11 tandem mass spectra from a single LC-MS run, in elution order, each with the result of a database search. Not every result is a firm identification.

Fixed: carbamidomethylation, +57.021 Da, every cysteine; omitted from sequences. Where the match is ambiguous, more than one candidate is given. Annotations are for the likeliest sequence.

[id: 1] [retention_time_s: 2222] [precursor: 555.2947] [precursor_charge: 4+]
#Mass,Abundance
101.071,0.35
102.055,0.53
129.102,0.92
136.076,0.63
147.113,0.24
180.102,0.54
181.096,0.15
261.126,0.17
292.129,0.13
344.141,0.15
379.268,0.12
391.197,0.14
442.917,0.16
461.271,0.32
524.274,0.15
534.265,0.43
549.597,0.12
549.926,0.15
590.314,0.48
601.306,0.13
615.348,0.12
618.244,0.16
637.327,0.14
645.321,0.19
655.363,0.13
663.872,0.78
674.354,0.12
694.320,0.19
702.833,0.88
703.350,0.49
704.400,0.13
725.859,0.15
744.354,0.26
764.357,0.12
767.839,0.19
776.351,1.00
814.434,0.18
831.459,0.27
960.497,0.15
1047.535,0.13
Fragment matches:
y1 +K	147.113
y7^2	379.268
y11^2	615.348
y12^2 +P	663.872
y12^3	442.917
b2 +YQ	292.129
b7	764.357
y1-H2O	129.102
y12-NH3^2	655.363
immonium Q	101.071
immonium Y	136.076
Peptide call: YQTKGDAQPNQDDLKIGKAK
How sure: strong
PTMs: none
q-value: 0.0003
Precursor neutral mass: 2217.150 Da
Another precursor seems to contribute: IM[+15.9949]DNQSEQLEGKEK, 3+, precursor 555.60. Ions: b2 261.126, y4 461.271, y5 590.314, y7 831.459, y8 960.497, y9 1047.535

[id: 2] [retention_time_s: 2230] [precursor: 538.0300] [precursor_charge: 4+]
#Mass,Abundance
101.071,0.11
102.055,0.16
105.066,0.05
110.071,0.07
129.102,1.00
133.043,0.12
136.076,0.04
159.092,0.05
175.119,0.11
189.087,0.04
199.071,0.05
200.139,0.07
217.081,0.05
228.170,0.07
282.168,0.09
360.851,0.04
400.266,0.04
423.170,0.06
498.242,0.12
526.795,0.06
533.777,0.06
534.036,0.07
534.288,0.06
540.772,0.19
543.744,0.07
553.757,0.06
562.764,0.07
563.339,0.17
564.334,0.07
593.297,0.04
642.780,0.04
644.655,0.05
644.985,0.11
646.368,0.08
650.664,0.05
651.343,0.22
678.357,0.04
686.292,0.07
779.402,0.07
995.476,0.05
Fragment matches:
y1 +R	175.119
y8^2	526.795
y15^3	650.664
b2 +AK	200.139
prec-NH3^4	533.777
immonium Q	101.071
immonium E	102.055
immonium H	110.071
immonium Y	136.076
Peptide call: AKQYAKEYDHQEKELIR
How sure: weak
Precursor neutral mass: 2148.091 Da

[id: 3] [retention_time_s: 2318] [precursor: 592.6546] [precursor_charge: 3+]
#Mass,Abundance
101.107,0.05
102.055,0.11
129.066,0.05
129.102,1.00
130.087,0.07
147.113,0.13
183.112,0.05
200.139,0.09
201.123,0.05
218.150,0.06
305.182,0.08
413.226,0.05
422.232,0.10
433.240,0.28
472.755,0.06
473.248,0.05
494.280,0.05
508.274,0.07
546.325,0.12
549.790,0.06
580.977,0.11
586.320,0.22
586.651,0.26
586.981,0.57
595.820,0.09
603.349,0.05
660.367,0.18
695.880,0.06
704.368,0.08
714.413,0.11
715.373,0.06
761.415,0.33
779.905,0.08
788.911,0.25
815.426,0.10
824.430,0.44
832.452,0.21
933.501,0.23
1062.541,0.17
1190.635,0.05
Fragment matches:
y1 +K	147.113
y2 +A	218.150
y3 +S	305.182
y5 +GA	433.240
y6 +I	546.325
y7 +N	660.367
y8 +T	761.415
y9 +A	832.452
y10 +T	933.501
y11 +E	1062.541
y12 +K	1190.635
y12^2	595.820
y14^2 +SI	695.880
y16^2 +GE	788.911
y17^2 +A	824.430
b2 +KA	200.139
b6	586.320
b7 +K	714.413
b8^2 +E	422.232
b9^2 +T	472.755
b10^2 +A	508.274
b16^2	779.905
b17^2 +A	815.426
y1-H2O	129.102
y1-NH3	130.087
y2-NH3	201.123
b2-NH3	183.112
b8-H2O^2	413.226
b11-H2O^2	549.790
a1	101.107
prec-H2O^3	586.651
prec-NH3^3	586.981
internal AG	129.066
immonium E	102.055
Peptide call: KAGESIKETATNIGASAK
How sure: very strong
PTMs: none
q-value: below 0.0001
Precursor neutral mass: 1774.942 Da

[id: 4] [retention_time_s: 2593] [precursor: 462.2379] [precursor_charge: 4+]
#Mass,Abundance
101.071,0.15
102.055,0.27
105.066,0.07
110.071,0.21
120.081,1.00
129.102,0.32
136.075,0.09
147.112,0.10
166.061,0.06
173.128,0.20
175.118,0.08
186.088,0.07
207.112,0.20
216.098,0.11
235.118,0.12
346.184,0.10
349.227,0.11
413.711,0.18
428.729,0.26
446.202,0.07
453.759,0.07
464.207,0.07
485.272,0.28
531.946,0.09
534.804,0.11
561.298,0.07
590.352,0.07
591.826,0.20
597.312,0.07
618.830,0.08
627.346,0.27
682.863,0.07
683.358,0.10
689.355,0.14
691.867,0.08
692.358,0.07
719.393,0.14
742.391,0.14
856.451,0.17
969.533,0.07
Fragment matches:
y1 +K	147.112
y5	590.352
y6 +E	719.393
y7 +H	856.451
y7^2	428.729
y8 +L	969.533
y8^2	485.272
y9^2 +V	534.804
y10^2 +N	591.826
y11^2 +A	627.346
y12^2 +E	691.867
y13^2 +T	742.391
y1-H2O	129.102
y11-NH3^2	618.830
y12-H2O^2	682.863
y12-NH3^2	683.358
b4-H2O	446.202
a2	207.112
internal AN	186.088
internal SQ	216.098
immonium Q	101.071
immonium E	102.055
immonium H	110.071
immonium F	120.081
Peptide call: FSQTEANVLHESVKEK
How sure: very strong
PTMs: none
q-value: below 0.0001
Precursor neutral mass: 1844.922 Da

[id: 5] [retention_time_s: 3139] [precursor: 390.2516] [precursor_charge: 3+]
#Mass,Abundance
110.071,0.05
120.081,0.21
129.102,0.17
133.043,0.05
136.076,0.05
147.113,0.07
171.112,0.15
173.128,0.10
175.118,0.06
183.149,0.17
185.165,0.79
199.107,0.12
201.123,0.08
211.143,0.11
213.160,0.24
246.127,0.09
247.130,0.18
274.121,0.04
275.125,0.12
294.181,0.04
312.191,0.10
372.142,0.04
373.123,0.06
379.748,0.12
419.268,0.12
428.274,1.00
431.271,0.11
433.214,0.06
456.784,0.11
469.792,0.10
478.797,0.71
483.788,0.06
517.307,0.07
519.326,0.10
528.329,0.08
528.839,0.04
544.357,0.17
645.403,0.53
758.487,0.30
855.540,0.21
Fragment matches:
y1 +K	147.113
y3 +QR	431.271
y4 +L	544.357
y5 +T	645.403
y6 +L	758.487
y6^2	379.748
y7 +P	855.540
y7^2	428.274
y8^2 +T	478.797
y9^2 +V	528.329
b2 +LV	213.160
y1-H2O	129.102
y7-H2O^2	419.268
y8-H2O^2	469.792
y9-H2O^2	519.326
a2	185.165
internal TP-CO	171.112
internal VT-CO	173.128
internal PL-CO	183.149
internal TP	199.107
internal VT	201.123
internal PL	211.143
internal TPL-H2O	294.181
internal TPL	312.191
Peptide call: LVTPLTLQRK
How sure: very strong
PTMs: none
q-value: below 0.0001
Precursor neutral mass: 1167.733 Da

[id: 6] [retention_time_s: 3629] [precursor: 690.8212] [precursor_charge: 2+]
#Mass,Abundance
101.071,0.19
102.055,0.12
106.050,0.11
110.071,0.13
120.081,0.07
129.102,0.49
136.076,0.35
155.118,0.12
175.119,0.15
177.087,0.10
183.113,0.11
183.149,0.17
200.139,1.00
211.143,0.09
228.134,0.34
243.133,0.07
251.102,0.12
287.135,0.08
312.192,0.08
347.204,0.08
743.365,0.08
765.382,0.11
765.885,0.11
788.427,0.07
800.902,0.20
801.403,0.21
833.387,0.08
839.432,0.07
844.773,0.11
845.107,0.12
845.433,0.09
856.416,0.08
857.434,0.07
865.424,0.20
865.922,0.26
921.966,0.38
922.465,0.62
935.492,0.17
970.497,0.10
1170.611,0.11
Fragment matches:
y1 +S	106.050
y2 +A	177.087
b7	833.387
y3-H2O	287.135
a2	251.102
immonium Q	101.071
immonium Y	136.076
Peptide call: DYGQQQISGVQAS
How sure: strong
PTMs: none
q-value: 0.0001
Precursor neutral mass: 1379.628 Da

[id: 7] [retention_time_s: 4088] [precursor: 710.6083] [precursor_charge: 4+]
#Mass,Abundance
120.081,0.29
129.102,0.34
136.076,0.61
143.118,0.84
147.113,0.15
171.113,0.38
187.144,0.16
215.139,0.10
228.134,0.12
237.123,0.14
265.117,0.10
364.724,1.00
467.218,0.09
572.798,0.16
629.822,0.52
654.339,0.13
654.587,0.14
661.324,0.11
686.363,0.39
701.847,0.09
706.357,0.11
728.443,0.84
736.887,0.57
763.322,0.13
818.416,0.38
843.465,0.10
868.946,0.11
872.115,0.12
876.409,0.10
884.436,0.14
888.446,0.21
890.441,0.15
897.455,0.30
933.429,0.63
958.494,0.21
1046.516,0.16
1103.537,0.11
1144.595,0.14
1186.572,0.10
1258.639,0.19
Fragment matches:
y1 +K	147.113
y6	728.443
y6^2	364.724
y7 +D	843.465
y8 +D	958.494
y10 +SV	1144.595
y10^2	572.798
y11 +N	1258.639
y11^2	629.822
y12^2 +I	686.363
y13^2 +T	736.887
y15^2 +TY	868.946
y16^2 +G	897.455
y23^3	890.441
b2 +AV	171.113
b8	933.429
b8^2	467.218
b9 +I	1046.516
b10 +G	1103.537
y1-H2O	129.102
y16-H2O^2	888.446
b11-H2O	1186.572
a2	143.118
prec-NH3^4	706.357
internal TI-CO	187.144
internal TI	215.139
internal IN	228.134
internal TY-CO	237.123
internal TY	265.117
immonium F	120.081
immonium Y	136.076
Peptide call: AVFNKEEDIGTYTINSVDDPRTLNK
How sure: very strong
PTMs: none
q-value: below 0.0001
Precursor neutral mass: 2838.404 Da

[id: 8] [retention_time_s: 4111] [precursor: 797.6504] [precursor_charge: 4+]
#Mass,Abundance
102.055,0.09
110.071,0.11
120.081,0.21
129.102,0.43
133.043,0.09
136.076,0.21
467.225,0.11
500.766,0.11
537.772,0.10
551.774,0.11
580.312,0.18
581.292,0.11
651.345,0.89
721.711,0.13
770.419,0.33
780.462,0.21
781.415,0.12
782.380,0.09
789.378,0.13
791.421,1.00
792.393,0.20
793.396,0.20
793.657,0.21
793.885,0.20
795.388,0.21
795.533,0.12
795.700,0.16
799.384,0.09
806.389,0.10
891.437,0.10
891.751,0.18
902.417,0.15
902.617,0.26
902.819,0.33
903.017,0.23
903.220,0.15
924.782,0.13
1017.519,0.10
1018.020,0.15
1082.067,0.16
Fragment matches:
b10^2	551.774
b21^3	782.380
b25^3	891.437
y1-H2O	129.102
prec-NH3^4	793.396
immonium E	102.055
immonium H	110.071
immonium F	120.081
Peptide call: ARETHELGAHFESLADKVTDHAAANVVGNK
How sure: weak
Precursor neutral mass: 3186.572 Da

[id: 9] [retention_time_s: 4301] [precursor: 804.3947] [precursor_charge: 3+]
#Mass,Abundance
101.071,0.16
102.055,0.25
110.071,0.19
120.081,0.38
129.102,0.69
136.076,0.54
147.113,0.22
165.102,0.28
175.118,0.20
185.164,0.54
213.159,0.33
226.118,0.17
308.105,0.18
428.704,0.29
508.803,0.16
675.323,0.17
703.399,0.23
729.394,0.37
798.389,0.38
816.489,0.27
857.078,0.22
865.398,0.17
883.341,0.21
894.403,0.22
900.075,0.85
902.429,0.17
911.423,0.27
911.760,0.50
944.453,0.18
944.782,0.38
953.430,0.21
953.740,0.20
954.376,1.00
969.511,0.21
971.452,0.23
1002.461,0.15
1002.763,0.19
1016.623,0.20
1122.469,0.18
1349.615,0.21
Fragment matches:
y1 +K	147.113
y6	703.399
y7 +L	816.489
y9^2 +SL	508.803
y14^2	729.394
b8	883.341
b9 +A	954.376
b11 +PA	1122.469
y1-H2O	129.102
prec-H2O^3	798.389
immonium E	102.055
immonium H	110.071
Peptide call: [+42.0106]-ADESEHTAAPASGESLLDKIAEK
How sure: strong
PTMs: acetylation on the N-terminus
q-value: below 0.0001
Precursor neutral mass: 2410.162 Da

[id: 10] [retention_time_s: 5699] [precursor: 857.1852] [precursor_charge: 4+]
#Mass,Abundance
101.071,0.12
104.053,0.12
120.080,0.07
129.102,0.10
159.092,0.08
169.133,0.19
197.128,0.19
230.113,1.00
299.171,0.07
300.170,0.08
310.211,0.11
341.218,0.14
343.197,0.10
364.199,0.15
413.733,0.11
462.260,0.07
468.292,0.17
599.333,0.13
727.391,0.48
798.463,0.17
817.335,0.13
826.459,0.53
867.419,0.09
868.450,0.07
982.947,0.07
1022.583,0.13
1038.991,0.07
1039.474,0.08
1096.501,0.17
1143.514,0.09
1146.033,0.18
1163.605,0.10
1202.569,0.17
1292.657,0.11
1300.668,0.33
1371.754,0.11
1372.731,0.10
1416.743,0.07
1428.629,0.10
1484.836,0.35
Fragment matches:
y11	1428.629
y17^2	1038.991
y18^2 +D	1096.501
y19^2 +V	1146.033
y20^2 +L	1202.569
y22^3 +PV	867.419
b4	468.292
b5 +M	599.333
b5^2	300.170
b6 +Q	727.391
b6^2	364.199
b7 +V	826.459
b7^2	413.733
b8^2 +P	462.260
b9 +V	1022.583
y1-H2O	129.102
a7	798.463
internal VP-CO	169.133
internal VP	197.128
internal PVL	310.211
immonium Q	101.071
immonium M	104.053
immonium W	159.092
Peptide call: RTPLMQVPVLVDLNGNHLWVNCEQQYSSK
How sure: strong
PTMs: only the fixed ones
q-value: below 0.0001
Precursor neutral mass: 3424.712 Da

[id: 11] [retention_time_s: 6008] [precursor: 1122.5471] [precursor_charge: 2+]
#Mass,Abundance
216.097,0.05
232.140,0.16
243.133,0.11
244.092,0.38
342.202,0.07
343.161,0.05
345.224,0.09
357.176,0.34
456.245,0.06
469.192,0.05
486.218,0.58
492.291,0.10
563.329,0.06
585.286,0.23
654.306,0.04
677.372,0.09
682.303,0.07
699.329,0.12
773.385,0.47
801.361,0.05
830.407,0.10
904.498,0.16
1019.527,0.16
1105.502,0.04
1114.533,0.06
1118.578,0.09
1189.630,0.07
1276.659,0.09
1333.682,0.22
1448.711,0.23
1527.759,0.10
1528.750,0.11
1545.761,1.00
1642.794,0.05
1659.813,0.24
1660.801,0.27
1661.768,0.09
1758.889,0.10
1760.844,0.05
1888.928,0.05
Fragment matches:
y2 +GR	232.140
y3 +L	345.224
y4 +F	492.291
y5 +A	563.329
y6 +N	677.372
y8 +NL	904.498
y9 +D	1019.527
y11 +AV	1189.630
y12 +S	1276.659
y13 +G	1333.682
y14 +D	1448.711
y15 +P	1545.761
y15^2	773.385
y16 +N	1659.813
y16^2	830.407
y17 +V	1758.889
b2 +NE	244.092
b3 +L	357.176
b4 +E	486.218
b5 +V	585.286
b6 +N	699.329
y15-H2O	1527.759
b4-NH3	469.192
b6-NH3	682.303
a2	216.097
internal EL	243.133
internal LEV	342.202
internal EVN	343.161
internal LEVN	456.245
y15-H2O isotope	1528.750
Peptide call: NELEVNPDGSAVDNLNAFLGR
How sure: very strong
PTMs: none
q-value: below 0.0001
Precursor neutral mass: 2243.080 Da

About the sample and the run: Bead-beating lysis in 5% SDS, S-Trap digestion with trypsin, 1 µg peptides on 75 cm PepMap C18 nanoLC, 140 min gradient, Orbitrap Exploris 480 DDA top-15. Experimental condition: material: tempeh; extract: SDS lysate, S-Trap tryptic peptides. The protease used was trypsin. The instrument in this experiment was Orbitrap Exploris 480; ions were fragmented by HCD.